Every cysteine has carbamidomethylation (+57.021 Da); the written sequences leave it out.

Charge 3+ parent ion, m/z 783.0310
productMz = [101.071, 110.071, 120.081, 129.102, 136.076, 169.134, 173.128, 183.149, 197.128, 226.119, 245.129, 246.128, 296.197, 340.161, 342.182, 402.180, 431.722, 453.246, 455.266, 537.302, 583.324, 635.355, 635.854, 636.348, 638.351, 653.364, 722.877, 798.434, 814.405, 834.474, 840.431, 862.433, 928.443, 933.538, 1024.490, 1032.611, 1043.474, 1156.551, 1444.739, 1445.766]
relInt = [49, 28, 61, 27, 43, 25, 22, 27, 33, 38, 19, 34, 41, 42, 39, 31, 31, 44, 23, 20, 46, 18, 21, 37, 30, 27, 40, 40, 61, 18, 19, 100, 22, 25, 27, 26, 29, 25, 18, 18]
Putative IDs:
1. CIQMWFDPILDNPNEEVAR, probability 90%
Modified residues: only the fixed ones
Theoretical neutral mass: 2346.0773 Da
Precursor mass error: -2.6 ppm
Intensity explained: 24%
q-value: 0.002
Residues the ladder does not order: C1-Q3, M4-I9, P13-R19
Ions assigned: 101.071 immonium Q, 120.081 immonium F, 246.128 a2, 402.180 b3, 814.405 y7, 928.443 y8, 1043.474 y9, 1156.551 y10

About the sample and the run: The proteins underwent trypsin digestion. The peptides were measured on Orbitrap Exploris 480.